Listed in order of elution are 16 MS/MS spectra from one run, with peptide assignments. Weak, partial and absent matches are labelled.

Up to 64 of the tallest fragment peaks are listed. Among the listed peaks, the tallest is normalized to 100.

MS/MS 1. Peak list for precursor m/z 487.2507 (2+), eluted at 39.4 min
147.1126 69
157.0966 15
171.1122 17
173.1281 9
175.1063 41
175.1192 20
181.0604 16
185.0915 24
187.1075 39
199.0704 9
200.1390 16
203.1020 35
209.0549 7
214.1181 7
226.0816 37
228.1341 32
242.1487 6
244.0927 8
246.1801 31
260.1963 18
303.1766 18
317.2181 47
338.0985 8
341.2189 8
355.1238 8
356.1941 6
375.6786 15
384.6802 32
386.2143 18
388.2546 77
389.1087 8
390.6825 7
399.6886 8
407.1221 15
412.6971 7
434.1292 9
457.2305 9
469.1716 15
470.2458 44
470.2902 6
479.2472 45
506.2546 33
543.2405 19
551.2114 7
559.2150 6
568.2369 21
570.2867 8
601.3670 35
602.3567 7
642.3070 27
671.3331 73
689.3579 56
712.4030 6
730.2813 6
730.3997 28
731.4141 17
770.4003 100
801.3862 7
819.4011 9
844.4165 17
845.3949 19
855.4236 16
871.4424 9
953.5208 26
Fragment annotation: y1 (147.11) | y2 (246.18) | y3 (317.22) | y4 (388.25) | y6 (601.37) | b2 (244.09) | y7-18 (712.40) | b2-18 (226.08) | b3-18 (355.12) | b4-18 (469.17) | b5-18 (568.24) | int VAA (242.15) | int VAAV (341.22) | int NVAA (356.19)
Candidate: ENENVAAVK (confidence 0.95)
Chemical formula: C40H68N12O16
Matched intensity: 26%
Species: Bdellovibrio bacteriovorus

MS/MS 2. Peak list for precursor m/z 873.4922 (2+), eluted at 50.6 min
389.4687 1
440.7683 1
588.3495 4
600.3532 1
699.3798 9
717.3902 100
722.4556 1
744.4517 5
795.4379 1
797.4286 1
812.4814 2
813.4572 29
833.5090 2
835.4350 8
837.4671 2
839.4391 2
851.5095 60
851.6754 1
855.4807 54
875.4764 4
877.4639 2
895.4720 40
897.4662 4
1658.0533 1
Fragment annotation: none
Candidate: unknown

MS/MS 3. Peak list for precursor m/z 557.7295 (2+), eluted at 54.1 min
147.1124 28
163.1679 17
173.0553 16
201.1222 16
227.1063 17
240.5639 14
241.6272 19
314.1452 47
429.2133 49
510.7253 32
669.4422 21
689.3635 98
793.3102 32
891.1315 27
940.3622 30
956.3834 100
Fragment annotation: none
Candidate: no peptide assigned

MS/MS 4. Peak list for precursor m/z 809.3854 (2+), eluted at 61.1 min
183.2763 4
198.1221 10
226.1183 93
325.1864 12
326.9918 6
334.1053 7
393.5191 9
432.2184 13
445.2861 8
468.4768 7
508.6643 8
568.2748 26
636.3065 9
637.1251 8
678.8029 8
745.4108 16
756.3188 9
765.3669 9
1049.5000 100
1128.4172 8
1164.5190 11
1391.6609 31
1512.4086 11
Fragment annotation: none
Candidate: not identified

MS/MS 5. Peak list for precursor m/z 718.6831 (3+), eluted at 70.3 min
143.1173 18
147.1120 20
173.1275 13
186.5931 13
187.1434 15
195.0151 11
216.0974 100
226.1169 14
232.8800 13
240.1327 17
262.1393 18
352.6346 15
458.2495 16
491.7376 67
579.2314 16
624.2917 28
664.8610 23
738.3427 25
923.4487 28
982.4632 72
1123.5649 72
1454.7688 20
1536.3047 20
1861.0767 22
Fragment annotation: y1 (147.11) | y2 (262.14) | y5 (624.29) | y6 (738.34) | y8 (982.46) | y8^2 (491.74) | b3-17 (240.13)
Candidate: KGAVTVDKDEEPFNTNFDK (confidence 0.90)
Chemical formula: C94H144N24O34
Matched intensity: 36%
Species: Bdellovibrio bacteriovorus

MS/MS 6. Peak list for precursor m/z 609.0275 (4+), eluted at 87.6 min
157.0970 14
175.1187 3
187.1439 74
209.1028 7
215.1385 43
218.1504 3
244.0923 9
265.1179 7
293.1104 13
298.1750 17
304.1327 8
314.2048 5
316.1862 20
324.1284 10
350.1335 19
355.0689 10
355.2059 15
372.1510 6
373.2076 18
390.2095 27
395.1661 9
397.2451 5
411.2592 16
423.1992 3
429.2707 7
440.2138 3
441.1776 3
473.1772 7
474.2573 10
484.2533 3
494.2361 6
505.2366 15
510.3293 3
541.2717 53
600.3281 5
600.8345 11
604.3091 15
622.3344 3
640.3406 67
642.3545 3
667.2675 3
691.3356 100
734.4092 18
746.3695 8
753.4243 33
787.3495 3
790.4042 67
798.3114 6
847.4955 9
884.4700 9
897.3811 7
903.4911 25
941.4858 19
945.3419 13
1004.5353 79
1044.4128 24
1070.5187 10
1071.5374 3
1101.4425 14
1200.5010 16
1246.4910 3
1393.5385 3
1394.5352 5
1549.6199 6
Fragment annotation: y2 (218.15) | y3 (355.21) | y4 (484.25) | y5 (541.27) | y6 (640.34) | y7 (753.42) | y8 (884.47) | y9 (941.49) | y10 (1070.52) | b2 (157.10) | b3 (304.13) | b10 (1101.44) | b11 (1200.50) | b14 (1549.62) | b16^2 (897.38) | y6-18 (622.33) | int EHG (324.13) | int YEG (350.13) | int GEHA (395.17) | int VEHG (423.20)
Candidate: GVM[+15.9949]MVEHGDEVYEGMIVGEHAK (confidence 0.90)
Chemical formula: C103H161N27O35S3
Matched intensity: 30%
Further peaks fit a co-eluting peptide: GANEIFLTPEK (2+, m/z 609.82): b4 (372.15) | y3 (373.21) | y4 (474.26) | y6 (734.41) | y7 (847.50)

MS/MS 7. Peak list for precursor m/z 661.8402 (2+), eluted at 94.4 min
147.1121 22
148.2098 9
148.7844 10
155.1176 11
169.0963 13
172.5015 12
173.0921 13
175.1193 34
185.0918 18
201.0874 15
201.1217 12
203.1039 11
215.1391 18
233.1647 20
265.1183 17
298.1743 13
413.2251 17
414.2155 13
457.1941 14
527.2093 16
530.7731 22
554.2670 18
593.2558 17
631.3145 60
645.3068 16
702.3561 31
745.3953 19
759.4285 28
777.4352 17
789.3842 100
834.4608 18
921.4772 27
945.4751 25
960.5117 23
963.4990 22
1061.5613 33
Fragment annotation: none
Candidate: no peptide assigned

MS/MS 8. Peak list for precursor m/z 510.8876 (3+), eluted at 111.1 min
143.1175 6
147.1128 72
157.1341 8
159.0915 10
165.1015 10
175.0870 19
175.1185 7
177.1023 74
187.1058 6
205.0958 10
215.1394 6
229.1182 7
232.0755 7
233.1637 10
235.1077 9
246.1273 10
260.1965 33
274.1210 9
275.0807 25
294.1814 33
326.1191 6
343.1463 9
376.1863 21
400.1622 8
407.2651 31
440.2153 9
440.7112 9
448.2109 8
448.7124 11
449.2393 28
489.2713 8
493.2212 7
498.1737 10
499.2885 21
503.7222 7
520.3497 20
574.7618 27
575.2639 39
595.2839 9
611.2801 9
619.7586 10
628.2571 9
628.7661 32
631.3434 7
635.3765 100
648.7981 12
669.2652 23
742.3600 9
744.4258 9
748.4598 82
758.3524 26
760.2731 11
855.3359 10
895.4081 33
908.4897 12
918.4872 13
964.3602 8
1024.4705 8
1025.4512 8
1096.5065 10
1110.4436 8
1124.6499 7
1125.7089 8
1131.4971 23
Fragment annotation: none
Candidate: unknown
A peptide near this m/z would explain some peaks: NC[+57.0215]IDLFLK (2+, m/z 511.77): y1 (147.11) | y2 (260.20) | b2 (275.08) | y3 (407.27) | y4 (520.35) | y5 (635.38) | y6 (748.46) | y7 (908.49)

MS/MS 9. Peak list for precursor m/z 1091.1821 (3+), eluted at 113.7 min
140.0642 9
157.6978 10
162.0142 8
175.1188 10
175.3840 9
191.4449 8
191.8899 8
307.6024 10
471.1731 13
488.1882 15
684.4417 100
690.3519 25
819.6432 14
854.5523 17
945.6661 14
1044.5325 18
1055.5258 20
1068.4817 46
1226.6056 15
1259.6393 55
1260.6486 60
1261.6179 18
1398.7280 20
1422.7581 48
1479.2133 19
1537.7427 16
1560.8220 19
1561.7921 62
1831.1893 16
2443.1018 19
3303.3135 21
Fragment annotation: none
Candidate: unassigned

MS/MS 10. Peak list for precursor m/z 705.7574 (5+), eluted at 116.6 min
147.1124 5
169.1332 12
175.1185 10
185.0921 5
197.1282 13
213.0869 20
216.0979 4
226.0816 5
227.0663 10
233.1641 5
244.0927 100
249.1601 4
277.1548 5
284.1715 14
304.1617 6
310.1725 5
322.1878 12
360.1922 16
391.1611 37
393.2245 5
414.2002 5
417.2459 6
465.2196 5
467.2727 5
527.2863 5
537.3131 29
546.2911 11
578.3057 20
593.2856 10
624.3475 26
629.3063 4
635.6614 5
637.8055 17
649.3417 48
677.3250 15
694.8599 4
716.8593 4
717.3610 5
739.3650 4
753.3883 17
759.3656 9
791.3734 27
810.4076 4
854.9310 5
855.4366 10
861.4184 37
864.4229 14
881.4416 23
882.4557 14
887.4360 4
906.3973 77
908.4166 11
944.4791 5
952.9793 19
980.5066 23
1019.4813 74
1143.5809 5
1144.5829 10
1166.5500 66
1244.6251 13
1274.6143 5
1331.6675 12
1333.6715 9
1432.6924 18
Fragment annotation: none
Candidate: no reliable match

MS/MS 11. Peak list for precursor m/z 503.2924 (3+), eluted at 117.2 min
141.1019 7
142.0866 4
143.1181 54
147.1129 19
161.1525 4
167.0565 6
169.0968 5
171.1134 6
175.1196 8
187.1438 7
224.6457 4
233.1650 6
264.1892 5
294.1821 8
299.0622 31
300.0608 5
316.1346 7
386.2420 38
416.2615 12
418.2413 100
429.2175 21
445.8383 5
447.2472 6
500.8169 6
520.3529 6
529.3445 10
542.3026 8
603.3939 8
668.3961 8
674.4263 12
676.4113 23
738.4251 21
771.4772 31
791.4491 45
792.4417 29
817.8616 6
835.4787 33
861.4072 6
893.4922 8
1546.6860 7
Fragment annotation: none
Candidate: unknown

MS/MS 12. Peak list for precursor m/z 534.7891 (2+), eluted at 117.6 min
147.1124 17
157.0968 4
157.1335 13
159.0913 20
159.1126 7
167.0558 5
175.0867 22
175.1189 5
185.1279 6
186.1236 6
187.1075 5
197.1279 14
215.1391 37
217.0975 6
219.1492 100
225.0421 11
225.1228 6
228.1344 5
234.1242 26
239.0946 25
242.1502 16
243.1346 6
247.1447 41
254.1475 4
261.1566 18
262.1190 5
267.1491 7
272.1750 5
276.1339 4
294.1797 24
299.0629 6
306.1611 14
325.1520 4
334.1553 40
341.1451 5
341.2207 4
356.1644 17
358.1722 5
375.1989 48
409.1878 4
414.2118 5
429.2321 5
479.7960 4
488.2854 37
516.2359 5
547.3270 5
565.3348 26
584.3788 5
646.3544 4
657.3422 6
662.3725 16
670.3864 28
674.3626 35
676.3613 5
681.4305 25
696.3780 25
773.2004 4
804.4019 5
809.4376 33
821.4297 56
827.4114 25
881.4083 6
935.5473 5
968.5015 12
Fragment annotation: none
Candidate: unknown
A peptide near this m/z would explain some peaks: VFFWINNK (2+, m/z 534.29): y1 (147.11) | b2 (247.14) | y2 (261.16) | y3 (375.20) | y4 (488.29) | y5 (674.36) | y6 (821.43) | y7 (968.50)

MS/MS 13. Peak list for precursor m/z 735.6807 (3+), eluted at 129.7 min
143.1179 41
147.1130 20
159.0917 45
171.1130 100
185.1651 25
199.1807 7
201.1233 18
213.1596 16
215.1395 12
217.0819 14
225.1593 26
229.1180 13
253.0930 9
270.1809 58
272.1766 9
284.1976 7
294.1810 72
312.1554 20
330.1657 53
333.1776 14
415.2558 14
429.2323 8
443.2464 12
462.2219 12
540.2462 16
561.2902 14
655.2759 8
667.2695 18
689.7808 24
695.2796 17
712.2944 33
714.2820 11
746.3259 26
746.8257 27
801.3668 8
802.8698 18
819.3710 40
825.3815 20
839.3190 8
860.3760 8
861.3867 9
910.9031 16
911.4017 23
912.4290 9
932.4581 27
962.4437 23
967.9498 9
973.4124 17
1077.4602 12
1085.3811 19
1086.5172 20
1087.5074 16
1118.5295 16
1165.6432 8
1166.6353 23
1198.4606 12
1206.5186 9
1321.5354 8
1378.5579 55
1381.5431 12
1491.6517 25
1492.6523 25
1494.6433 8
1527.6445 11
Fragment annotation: none
Candidate: no reliable match
A peptide near this m/z would explain some peaks: VAVLTDILGDEDHLGDMDFK (3+, m/z 735.03): y1 (147.11) | b2 (171.11) | b3 (270.18) | y2 (294.18) | y4 (540.25) | y5 (655.28) | y6 (712.29) | y7 (825.38) | y8 (962.44) | y9 (1077.46) | y11 (1321.54) | y12 (1378.56) | y13 (1491.65)

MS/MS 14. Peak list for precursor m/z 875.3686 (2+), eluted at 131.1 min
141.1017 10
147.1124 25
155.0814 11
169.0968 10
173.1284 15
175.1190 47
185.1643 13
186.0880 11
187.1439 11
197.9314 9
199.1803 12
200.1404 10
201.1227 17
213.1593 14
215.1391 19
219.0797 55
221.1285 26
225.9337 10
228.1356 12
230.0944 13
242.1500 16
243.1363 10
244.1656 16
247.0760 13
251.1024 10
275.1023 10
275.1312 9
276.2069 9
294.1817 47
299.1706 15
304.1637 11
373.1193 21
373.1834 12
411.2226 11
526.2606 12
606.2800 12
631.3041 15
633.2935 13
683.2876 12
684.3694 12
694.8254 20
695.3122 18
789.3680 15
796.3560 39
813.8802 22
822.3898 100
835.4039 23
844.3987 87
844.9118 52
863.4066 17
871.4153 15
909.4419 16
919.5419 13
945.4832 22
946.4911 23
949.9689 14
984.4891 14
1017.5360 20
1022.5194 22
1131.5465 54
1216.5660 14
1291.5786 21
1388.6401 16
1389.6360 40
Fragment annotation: y1 (147.11) | y2 (294.18) | y6 (684.37) | y8 (945.48) | y10 (1131.55) | y11 (1291.58) | y12 (1388.64) | y12^2 (694.83) | b2 (247.08) | a2 (219.08) | int GFV (304.16) | int DPC[+57.0215] (373.12) | y8 M+1 (946.49)
Candidate: DMDPC[+57.0215]DANFSGFVFK (confidence 0.95)
Chemical formula: C77H108N18O25S2
Matched intensity: 26%
Species: Bdellovibrio bacteriovorus

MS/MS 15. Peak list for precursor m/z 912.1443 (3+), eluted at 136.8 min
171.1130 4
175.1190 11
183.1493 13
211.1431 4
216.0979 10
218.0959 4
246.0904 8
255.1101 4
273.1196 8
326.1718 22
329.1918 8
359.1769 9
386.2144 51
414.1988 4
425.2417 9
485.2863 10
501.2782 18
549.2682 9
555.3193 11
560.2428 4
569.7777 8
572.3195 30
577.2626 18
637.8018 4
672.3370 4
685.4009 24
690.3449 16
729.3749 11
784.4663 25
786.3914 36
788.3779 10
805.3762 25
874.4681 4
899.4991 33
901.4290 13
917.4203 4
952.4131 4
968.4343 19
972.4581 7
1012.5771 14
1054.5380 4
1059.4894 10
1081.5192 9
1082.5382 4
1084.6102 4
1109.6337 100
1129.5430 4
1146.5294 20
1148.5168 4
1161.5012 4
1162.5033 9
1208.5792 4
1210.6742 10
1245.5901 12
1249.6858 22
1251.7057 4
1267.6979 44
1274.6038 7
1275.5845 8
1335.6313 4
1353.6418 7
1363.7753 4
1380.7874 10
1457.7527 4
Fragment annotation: none
Candidate: unassigned
A peptide near this m/z would explain some peaks: NMITGAAQMDGAILVVSSADGPMPQTR (3+, m/z 911.11): y1 (175.12) | b2 (246.09) | b3 (359.18) | y4 (501.28) | y6 (729.37) | y7 (786.39) | y9 (972.46) | y10 (1059.49) | b12 (1161.50) | y12 (1245.59)

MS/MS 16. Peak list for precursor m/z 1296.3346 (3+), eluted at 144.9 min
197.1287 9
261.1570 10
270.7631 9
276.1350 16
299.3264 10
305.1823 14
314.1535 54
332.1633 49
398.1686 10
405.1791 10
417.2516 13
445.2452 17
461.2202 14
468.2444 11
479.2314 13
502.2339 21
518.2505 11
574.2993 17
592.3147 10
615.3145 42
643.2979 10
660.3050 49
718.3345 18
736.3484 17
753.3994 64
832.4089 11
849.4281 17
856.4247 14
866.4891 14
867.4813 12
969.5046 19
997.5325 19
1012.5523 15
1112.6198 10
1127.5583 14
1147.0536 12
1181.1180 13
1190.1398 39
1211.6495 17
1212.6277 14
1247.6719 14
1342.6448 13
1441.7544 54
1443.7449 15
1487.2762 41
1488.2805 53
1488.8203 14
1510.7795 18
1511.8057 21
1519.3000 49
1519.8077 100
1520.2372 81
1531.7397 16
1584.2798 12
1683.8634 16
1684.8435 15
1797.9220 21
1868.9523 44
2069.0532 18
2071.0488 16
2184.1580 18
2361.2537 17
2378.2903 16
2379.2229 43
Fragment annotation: none
Candidate: not identified

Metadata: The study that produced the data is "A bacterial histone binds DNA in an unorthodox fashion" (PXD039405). The study tests whether the histone-fold protein Bd0055 is an abundant chromatin component in the predatory bacterium Bdellovibrio bacteriovorus. Label-free proteomics was done on whole cell extracts of attack-phase cells and on sucrose-gradient fractions (soluble top fraction versus nucleoid fraction) to measure protein abundance and nucleoid enrichment. This deposit holds whole cell extract runs and top-fraction runs, each in duplicate. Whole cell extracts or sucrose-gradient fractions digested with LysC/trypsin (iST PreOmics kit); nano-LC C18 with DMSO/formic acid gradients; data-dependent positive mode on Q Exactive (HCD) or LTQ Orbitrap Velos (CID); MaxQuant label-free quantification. The sample: organism: Bdellovibrio bacteriovorus; material: cells; extract: whole cell extract; method: Q Exactive, HCD, 120 min gradient. The protease here was trypsin. Fragmentation used: HCD.